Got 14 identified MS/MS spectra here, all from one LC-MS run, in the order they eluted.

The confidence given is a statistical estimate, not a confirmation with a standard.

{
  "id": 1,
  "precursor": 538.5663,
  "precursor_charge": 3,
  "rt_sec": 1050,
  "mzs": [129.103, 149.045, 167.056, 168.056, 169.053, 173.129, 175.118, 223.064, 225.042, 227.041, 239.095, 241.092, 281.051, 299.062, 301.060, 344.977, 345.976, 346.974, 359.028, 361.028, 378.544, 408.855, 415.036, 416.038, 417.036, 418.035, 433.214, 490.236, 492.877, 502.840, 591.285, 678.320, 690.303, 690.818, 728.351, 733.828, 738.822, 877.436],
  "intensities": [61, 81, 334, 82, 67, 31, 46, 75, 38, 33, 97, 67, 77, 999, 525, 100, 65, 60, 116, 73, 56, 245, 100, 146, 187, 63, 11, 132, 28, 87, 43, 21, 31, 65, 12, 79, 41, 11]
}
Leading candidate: M[Oxidation]SGTREEESTGNSGR
Certainty: 90%
Other contenders: none close
Mods: oxidation on M1
Monoisotopic mass: 1612.6747 Da
Cleavages seen: 7 of 14
Order not fixed by the main ion series: G3-E8, N12-G14
Ions assigned: {"y5": 490.236, "y14^2": 733.828, "y1": 175.118, "y6": 591.285, "y13^2": 690.303, "y7": 678.320, "y4": 433.214}

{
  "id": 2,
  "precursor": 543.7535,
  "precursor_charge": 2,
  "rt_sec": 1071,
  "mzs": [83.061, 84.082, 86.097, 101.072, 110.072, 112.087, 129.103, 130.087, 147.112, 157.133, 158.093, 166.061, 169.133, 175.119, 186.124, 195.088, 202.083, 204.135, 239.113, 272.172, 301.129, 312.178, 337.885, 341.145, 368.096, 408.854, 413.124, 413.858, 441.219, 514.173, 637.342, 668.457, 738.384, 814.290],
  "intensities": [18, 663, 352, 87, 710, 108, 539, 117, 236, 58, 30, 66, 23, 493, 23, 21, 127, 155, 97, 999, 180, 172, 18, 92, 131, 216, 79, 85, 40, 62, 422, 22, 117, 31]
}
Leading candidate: SNM[Oxidation]TPVEHR
Certainty: 99%
Other contenders: none close
Mods: oxidation on M3
Monoisotopic mass: 1085.4924 Da
Cleavages seen: 6 of 8
Order not fixed by the main ion series: S1-N2, P5-V6
Ions assigned: {"imm H": 110.072, "y1": 175.119, "y5": 637.342, "y2": 312.178, "b2": 202.083, "y6": 738.384, "imm R-NH3": 112.087, "y3": 441.219, "y1-NH3": 158.093}

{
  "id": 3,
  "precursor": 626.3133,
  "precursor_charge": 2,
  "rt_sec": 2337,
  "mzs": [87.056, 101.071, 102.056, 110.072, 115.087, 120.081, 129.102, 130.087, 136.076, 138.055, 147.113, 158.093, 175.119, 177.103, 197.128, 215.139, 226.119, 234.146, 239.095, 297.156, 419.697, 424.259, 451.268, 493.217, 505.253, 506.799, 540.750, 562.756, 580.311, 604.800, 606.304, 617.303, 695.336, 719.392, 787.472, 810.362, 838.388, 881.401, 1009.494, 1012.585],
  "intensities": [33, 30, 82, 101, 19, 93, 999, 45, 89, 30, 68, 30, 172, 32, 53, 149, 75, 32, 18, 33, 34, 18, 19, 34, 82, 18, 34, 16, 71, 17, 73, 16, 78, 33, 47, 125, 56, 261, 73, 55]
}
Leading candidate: ELKADDELYR
Certainty: 99%
Other contenders: none close
Mods: none
Monoisotopic mass: 1250.6143 Da
Cleavages seen: 7 of 9
Organism: Arabidopsis thaliana
Order not fixed by the main ion series: E1-L2, L8-Y9
Ions assigned: {"y7": 881.401, "y1": 175.119, "a2": 215.139, "y6": 810.362, "imm Y": 136.076, "y8^2": 505.253, "a1": 102.056, "y5": 695.336, "y8": 1009.494, "y4": 580.311, "y1-NH3": 158.093, "y3": 451.268, "b4-H2O": 424.259}

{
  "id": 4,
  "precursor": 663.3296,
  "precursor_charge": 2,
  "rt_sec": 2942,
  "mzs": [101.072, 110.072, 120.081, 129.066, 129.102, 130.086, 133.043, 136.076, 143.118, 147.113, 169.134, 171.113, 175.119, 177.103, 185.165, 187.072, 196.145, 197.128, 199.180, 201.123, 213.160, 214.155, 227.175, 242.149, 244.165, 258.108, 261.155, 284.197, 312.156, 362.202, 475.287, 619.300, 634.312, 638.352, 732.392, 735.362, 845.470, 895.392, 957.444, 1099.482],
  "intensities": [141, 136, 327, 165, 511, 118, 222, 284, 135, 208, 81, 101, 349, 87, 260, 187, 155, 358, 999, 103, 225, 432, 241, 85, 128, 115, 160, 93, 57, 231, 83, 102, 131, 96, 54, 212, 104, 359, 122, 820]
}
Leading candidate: LIGFC[Carbamidomethyl]TTQTER
Certainty: 99%
Other contenders: none close
Mods: carbamidomethylation on C5
Monoisotopic mass: 1324.6445 Da
Cleavages seen: 6 of 10
Order not fixed by the main ion series: T7-E10
Ions assigned: {"a2": 199.180, "y9": 1099.482, "y7": 895.392, "y1": 175.119, "imm F": 120.081, "b2": 227.175, "imm C(cam)": 133.043, "y6": 735.362, "imm Q": 101.072, "internal IG-CO": 143.118, "y5": 634.312, "internal IG": 171.113, "b3": 284.197}

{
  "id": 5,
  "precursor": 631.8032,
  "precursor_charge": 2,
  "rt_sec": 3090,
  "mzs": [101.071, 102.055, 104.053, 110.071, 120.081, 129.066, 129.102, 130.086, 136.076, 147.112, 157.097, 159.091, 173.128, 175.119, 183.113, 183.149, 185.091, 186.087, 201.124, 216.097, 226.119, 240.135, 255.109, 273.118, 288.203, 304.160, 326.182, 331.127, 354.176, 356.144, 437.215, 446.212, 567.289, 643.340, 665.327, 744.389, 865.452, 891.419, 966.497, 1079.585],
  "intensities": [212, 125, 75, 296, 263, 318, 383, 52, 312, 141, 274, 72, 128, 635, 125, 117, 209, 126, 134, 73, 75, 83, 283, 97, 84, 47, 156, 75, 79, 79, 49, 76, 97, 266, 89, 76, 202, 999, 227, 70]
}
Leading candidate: GAGSVPEEVFDR
Certainty: 99%
Other contenders: none close
Mods: none
Monoisotopic mass: 1261.5939 Da
Cleavages seen: 7 of 11
Order not fixed by the main ion series: G1-A2, P6-E7, E8-V9, F10-D11
Ions assigned: {"y7": 891.419, "y1": 175.119, "b2": 129.066, "b4-H2O": 255.109, "imm F": 120.081, "a2": 101.071, "b3": 186.087, "imm E": 102.055, "b4": 273.118, "y5": 665.327, "b5-H2O": 354.176, "internal PEE": 356.144, "y7^2": 446.212, "internal AGS": 216.097, "y3": 437.215}

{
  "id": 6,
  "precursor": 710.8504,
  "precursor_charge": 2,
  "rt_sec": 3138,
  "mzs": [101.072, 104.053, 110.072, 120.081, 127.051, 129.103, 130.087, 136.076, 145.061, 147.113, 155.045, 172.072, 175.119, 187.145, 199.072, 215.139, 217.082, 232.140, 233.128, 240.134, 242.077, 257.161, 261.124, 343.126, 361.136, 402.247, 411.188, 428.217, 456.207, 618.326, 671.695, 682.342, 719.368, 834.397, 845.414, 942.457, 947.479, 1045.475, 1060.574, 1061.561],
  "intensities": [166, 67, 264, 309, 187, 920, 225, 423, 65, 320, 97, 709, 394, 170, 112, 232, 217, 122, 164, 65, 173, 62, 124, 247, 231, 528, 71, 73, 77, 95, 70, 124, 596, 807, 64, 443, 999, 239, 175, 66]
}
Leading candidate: GSDTLLDTTDAVGR
Certainty: 99%
Other contenders: none close
Mods: none
Monoisotopic mass: 1419.6842 Da
Cleavages seen: 10 of 13
Order not fixed by the main ion series: D3-T4, T9-D10, A11-V12
Ions assigned: {"y9": 947.479, "y8": 834.397, "y7": 719.368, "y4": 402.247, "y1": 175.119, "b4-H2O": 343.126, "internal TL": 215.139, "b4": 361.136, "internal DT": 217.082, "b2-H2O": 127.051, "y10": 1060.574, "b3-H2O": 242.077, "internal TL-CO": 187.145, "y13^2": 682.342, "y2": 232.140, "internal DT-H2O": 199.072, "y6": 618.326, "b5-H2O": 456.207, "b2": 145.061}

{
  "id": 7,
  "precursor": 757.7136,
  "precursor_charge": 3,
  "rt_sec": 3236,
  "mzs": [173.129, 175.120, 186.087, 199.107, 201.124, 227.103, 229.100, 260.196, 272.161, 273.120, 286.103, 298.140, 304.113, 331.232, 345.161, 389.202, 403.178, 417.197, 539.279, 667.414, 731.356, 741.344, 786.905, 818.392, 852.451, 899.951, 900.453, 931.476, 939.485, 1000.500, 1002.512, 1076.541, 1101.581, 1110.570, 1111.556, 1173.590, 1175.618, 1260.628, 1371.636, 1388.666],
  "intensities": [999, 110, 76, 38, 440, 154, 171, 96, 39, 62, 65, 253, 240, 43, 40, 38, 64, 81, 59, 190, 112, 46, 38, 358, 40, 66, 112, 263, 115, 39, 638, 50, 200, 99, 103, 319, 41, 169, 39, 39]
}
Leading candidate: TVANSPEALQSPHSSESAFALK
Certainty: 99%
Other contenders: none close
Mods: none
Monoisotopic mass: 2270.1179 Da
Cleavages seen: 13 of 21
Order not fixed by the main ion series: T1-V2, N4-S5, P6-E7, A8-L9, S15-E16, S17-F19, L21-K22
Ions assigned: {"a2": 173.129, "b2": 201.124, "b16^2": 818.392, "y11": 1173.590, "internal PEA": 298.140, "internal SSE": 304.113, "y12": 1260.628, "internal PE": 227.103, "y9": 939.485, "y17^2 iso1": 900.453, "y2": 260.196, "internal AN": 186.087, "y17^2": 899.951, "internal SSE-H2O": 286.103, "internal ANS": 273.120, "internal PEALQ": 539.279, "y10": 1076.541, "y3": 331.232, "y8": 852.451, "y13-NH3": 1371.636, "y19^2": 1000.500, "b3": 272.161, "y13": 1388.666, "y15^2": 786.905, "internal PE-CO": 199.107}

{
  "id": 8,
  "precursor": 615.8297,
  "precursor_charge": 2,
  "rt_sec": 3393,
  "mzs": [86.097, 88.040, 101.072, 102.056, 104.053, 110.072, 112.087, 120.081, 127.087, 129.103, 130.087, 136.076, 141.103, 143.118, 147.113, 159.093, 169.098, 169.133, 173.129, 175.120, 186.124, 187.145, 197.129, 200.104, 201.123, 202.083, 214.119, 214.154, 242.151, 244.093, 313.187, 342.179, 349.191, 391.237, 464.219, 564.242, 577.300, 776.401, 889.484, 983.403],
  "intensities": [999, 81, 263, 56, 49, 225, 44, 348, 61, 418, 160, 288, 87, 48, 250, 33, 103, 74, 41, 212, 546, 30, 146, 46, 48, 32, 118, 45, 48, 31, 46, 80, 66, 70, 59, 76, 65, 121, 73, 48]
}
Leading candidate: NVQLAQLDAMK
Certainty: 99%
Other contenders: none close
Mods: none
Monoisotopic mass: 1229.6438 Da
Cleavages seen: 7 of 10
Order not fixed by the main ion series: N1-V2, A5-Q6, A9-M10
Ions assigned: {"imm L/I": 86.097, "a2": 186.124, "y1-H2O": 129.103, "imm Q": 101.072, "y1": 147.113, "y1-NH3": 130.087, "y7": 776.401, "b2": 214.119, "imm D": 88.040, "b3": 342.179, "y8": 889.484, "y3": 349.191, "y5": 577.300, "y4": 464.219, "imm M": 104.053, "internal QL": 242.151, "internal QLA": 313.187, "internal AQ": 200.104, "internal QL-CO": 214.154}

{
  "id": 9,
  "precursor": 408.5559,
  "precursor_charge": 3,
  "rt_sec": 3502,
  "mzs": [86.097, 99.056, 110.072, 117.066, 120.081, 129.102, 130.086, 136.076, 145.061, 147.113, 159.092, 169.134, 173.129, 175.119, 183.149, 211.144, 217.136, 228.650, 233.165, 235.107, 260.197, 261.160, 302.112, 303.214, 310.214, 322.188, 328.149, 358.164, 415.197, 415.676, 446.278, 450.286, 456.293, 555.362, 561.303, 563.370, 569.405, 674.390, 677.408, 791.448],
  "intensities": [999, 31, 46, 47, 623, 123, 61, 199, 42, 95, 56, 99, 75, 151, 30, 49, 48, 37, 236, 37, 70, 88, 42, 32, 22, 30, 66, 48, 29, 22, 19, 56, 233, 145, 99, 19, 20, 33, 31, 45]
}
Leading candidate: LGDFNNLFRK
Certainty: 99%
Other contenders: none close
Mods: none
Monoisotopic mass: 1222.6459 Da
Cleavages seen: 6 of 9
Order not fixed by the main ion series: L1-F4
Ions assigned: {"imm L/I": 86.097, "imm F": 120.081, "internal LF-CO": 233.165, "y1-H2O": 129.102, "y1": 147.113, "internal LF": 261.160, "y1-NH3": 130.086, "y3": 450.286, "y6": 791.448, "y2": 303.214, "y5": 677.408, "b4-H2O": 415.197, "y4": 563.370}

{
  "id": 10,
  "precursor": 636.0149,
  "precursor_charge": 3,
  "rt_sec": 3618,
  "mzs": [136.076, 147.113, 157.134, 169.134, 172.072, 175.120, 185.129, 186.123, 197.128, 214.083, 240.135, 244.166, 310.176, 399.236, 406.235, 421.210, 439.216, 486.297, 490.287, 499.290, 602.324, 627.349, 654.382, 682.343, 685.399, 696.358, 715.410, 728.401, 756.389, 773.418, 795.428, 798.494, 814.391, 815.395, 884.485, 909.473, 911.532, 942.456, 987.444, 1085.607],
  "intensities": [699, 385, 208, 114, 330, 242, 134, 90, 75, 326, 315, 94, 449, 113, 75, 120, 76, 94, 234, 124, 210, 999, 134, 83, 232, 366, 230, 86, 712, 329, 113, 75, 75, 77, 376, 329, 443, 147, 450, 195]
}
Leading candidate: RIELDEKINVGSIEYK
Certainty: 99%
Other contenders: none close
Mods: none
Monoisotopic mass: 1905.0207 Da
Cleavages seen: 10 of 15
Order not fixed by the main ion series: R1-E3, L4-D5, G11-I13
Ions assigned: {"b5": 627.349, "b6": 756.389, "imm Y": 136.076, "y2": 310.176, "y1": 147.113, "b7": 884.485, "y6": 696.358, "y8": 909.473, "b8-H2O^2": 490.287, "b8^2": 499.290, "y3-H2O": 421.210, "b3": 399.236, "y7": 795.428, "a6": 728.401, "y3": 439.216}

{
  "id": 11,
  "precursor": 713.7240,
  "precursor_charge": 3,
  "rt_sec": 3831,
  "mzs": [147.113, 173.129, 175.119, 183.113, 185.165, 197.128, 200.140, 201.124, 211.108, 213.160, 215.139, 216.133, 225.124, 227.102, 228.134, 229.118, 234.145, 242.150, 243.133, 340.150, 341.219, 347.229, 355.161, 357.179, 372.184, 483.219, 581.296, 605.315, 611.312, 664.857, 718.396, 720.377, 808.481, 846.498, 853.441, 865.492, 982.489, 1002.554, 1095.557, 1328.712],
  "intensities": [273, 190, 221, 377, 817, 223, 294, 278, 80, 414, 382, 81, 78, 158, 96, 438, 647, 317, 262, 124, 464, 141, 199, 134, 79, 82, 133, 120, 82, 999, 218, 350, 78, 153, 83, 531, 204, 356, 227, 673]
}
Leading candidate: VLQVEIEPEQQKLEEISK
Certainty: 99%
Other contenders: none close
Mods: none
Monoisotopic mass: 2138.1471 Da
Cleavages seen: 9 of 17
Order not fixed by the main ion series: V1-L2, V4-E7, P8-Q11
Ions assigned: {"y11^2": 664.857, "a2": 185.165, "y11": 1328.712, "y2": 234.145, "b3": 341.219, "internal VE": 229.118, "b2": 213.160, "internal EI-CO": 215.139, "internal IS-H2O": 183.113, "y12-H2O^2": 720.377, "internal LQ": 242.150, "internal QV-CO": 200.140, "internal IS": 201.124, "y1": 147.113, "internal EI": 243.133, "y6": 718.396, "internal PEQ": 355.161, "internal IS-CO": 173.129, "internal EP": 227.102, "y7": 846.498, "y3": 347.229, "internal QVE": 357.179, "y5": 605.315, "internal QV": 228.134, "internal PEQQK": 611.312, "internal PEQQ": 483.219, "y2-H2O": 216.133, "internal VE-H2O": 211.108, "internal EI-H2O": 225.124}

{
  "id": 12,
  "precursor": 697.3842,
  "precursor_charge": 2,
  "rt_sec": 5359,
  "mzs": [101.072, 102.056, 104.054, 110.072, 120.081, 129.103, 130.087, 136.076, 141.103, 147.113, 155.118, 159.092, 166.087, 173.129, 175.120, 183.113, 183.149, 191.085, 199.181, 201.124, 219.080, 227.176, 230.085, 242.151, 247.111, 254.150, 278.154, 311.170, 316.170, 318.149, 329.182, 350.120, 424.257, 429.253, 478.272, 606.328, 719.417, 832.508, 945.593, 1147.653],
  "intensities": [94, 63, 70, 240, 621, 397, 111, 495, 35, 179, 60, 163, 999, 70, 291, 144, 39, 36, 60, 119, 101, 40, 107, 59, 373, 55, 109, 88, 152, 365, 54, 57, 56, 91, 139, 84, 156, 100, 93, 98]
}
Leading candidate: VM[Oxidation]AMLIIQSIMK
Certainty: 99%
Other contenders: none close
Mods: oxidation on M2
Monoisotopic mass: 1392.7543 Da
Cleavages seen: 9 of 11
Order not fixed by the main ion series: V1-M2, S9-I10
Ions assigned: {"y1-H2O": 129.103, "b2": 247.111, "b3": 318.149, "y1": 147.113, "y6": 719.417, "internal AML": 316.170, "b2-CH4SO": 183.113, "y4": 478.272, "y1-NH3": 130.087, "y2": 278.154, "y7": 832.508, "y10": 1147.653, "imm Q": 101.072, "y8": 945.593, "internal AMLI": 429.253, "internal IQS-H2O": 311.170, "y5": 606.328, "imm M": 104.054, "internal M[Oxidation]AM": 350.120, "b3-CH4SO": 254.150, "internal IQS": 329.182}

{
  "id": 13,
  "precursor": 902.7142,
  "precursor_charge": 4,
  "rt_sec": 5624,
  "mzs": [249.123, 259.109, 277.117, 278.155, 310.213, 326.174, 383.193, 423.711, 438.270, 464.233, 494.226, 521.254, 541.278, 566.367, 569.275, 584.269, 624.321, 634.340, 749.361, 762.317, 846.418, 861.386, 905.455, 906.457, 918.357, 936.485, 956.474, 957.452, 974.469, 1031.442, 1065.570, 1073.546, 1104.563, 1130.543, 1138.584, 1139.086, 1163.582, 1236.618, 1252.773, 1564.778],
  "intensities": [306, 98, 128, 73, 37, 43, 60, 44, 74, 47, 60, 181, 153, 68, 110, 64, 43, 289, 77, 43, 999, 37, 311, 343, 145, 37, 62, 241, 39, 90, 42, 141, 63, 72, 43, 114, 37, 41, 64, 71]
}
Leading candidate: EFEPVIQKPYSIVYFHSAASLQVQPDLGWMK
Certainty: 90%
Other contenders: none close
Mods: none
Monoisotopic mass: 3606.8221 Da
Cleavages seen: 9 of 30
Order not fixed by the main ion series: E1-F2, E3-Q22, M30-K31
Ions assigned: {"y7": 846.418, "a2": 249.123, "y5": 634.340, "y8-NH3": 957.452, "y4": 521.254, "y9": 1073.546, "b2": 277.117, "b20-NH3^2": 1139.086, "internal PDLGW": 569.275, "b2-H2O": 259.109, "y6": 749.361, "internal PVIQ": 438.270, "y2": 278.155, "internal PVIQK": 566.367, "b5-H2O": 584.269, "y8-H2O": 956.474, "internal PDLG": 383.193, "y3": 464.233, "y7^2": 423.711, "internal EPV": 326.174, "b20-H2O^2": 1138.584, "y8": 974.469, "internal PVI": 310.213}

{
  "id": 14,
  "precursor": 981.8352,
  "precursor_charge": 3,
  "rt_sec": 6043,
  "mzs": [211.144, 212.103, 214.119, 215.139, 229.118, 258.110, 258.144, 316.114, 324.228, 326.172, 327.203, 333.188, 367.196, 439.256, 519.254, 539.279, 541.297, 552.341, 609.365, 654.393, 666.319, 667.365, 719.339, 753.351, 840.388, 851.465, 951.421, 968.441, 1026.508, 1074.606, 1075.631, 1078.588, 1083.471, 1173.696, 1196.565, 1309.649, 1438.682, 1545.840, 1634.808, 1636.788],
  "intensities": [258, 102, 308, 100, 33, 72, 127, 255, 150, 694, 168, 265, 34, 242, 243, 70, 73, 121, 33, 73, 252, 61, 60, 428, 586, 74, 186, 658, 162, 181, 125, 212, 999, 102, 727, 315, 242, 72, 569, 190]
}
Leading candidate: AAALVDLAEDGIGLPVEILDQSSFGESAR
Certainty: 99%
Other contenders: none close
Mods: none
Monoisotopic mass: 2942.4873 Da
Cleavages seen: 16 of 28
Order not fixed by the main ion series: V5-D6, A8-G11, I12-L14, P15-V16, G25-E26, S27-R29
Ions assigned: {"y10": 1083.471, "y11": 1196.565, "internal PVE": 326.172, "y9": 968.441, "y8": 840.388, "y15": 1634.808, "y7": 753.351, "y12": 1309.649, "b3": 214.119, "y3": 333.188, "internal LP": 211.144, "internal AED": 316.114, "y6": 666.319, "y5": 519.254, "y13": 1438.682, "internal LPVE": 439.256, "y9-NH3": 951.421, "b4": 327.203, "b11": 1026.508, "internal PVEIL": 552.341, "b7": 654.393, "b6": 541.297, "internal PVEILD": 667.365, "internal DL": 229.118}

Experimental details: Sample organism: Arabidopsis thaliana. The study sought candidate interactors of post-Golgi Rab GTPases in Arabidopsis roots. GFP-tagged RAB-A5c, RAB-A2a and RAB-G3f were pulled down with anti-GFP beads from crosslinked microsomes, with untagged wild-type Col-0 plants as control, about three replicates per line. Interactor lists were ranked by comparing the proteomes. Sample conditions: strain: Col-0; material: roots; treatment: naphthyl acetic acid; dose: 5 µM; time: 3 days after treatment (17 days growth); medium: 0.3x Murashige and Skoog, 1% sucrose, liquid; extract: anti-GFP co-immunoprecipitation of crosslinked microsomes. Proteolysis: trypsin. Instrument | Q Exactive.